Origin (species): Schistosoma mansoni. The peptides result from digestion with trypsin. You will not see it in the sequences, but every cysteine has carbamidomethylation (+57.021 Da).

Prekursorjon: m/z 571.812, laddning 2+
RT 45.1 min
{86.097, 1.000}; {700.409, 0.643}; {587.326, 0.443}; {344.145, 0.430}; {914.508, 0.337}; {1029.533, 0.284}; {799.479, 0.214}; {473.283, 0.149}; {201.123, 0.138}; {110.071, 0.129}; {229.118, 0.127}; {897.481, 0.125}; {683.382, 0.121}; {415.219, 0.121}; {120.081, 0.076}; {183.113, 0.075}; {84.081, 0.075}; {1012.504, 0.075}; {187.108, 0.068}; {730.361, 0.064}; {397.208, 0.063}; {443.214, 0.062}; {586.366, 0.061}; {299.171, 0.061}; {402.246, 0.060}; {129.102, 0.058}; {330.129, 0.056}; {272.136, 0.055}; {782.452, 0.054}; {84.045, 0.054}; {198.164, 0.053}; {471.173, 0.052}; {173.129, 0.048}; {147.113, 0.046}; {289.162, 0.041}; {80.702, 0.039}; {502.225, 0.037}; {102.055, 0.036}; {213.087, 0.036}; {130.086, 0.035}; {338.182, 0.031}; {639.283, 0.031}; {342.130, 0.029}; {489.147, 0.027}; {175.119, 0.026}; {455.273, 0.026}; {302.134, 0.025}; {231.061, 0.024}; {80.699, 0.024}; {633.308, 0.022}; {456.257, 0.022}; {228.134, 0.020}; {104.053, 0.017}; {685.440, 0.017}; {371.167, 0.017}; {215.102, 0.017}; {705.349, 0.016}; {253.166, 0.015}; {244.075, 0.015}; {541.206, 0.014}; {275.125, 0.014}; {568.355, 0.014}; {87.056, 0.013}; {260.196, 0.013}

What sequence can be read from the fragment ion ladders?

The precursor ion at m/z 571.812 carries charge 2+, so its neutral mass is 1141.609 Da.

For the y series, read from the C-terminus and start from water plus a proton (19.018):
y2 289.162: +270.144 = possibly N + R
y3 402.246: +113.084 = L/I
y4 473.283: +71.037 = A
y5 587.326: +114.043 = N
y6 700.409: +113.083 = L/I
y7 799.479: +99.070 = V
y8 914.508: +115.029 = D
y9 1029.533: +115.025 = D
Subtracting the last y ion from MH+: 113.08 = L/I

b series, read from the N-terminus, beginning at a proton (1.007):
b2 229.118: +228.111 = possibly D + L/I, or E + V, or M + P
b3 344.145: +115.027 = D
b4 443.214: +99.069 = V

Combined: LDDVLNAL{270.144}. These steps give only the mass of each gap. Mass does not tell L from I, so L stands for either.

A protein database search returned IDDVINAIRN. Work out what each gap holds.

RN accounts for the 270.144 gap (calc. 270.144).
Whole peptide: calculated 1141.609 Da, measured 1141.609.

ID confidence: very strong, 99%
Annotation: 86.10 [imm L/I], 700.41 [y_6], 587.33 [y_5], 344.15 [b_3], 914.51 [y_8], 1029.53 [y_9], 799.48 [y_7], 473.28 [y_4], 201.12 [a_2], 229.12 [b_2], 897.48 [y_8-NH3], 683.38 [y_6-NH3], 415.22 [a_4], 1012.50 [y_9-NH3], 187.11 [internal DV-CO], 443.21 [b_4], 299.17 [internal INA], 402.25 [y_3], 330.13 [internal DDV], 272.14 [y_2-NH3], 782.45 [y_7-NH3], 289.16 [y_2], 455.27 [y_4-H2O], 231.06 [internal DD], 456.26 [y_4-NH3], 228.13 [internal IN], 215.10 [internal DV], 87.06 [imm N]